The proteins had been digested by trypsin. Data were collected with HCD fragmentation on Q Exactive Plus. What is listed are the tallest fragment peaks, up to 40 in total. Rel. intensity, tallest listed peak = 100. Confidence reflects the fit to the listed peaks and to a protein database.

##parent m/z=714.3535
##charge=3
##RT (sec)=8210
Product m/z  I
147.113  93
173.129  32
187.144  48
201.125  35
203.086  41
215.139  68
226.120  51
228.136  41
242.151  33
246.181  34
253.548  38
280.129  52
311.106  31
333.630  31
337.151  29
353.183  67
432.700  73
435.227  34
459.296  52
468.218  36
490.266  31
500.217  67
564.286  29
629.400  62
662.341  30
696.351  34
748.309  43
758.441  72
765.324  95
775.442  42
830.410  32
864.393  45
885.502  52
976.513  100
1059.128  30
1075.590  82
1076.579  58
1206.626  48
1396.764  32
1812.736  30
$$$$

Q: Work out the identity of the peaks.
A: 976.513 y8; 765.324 b7; 147.113 y1; 1075.590 y9; 758.441 y7; 629.400 y6; 459.296 y4; 1206.626 y10; 864.393 b8; 228.136 int LN; 203.086 int AM; 246.181 y2; 173.129 y3^2; 311.106 b2

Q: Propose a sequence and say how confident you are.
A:
- YM[Oxidation]NSGPVVAMVW[Dioxidation]EGLNVVK, fairly high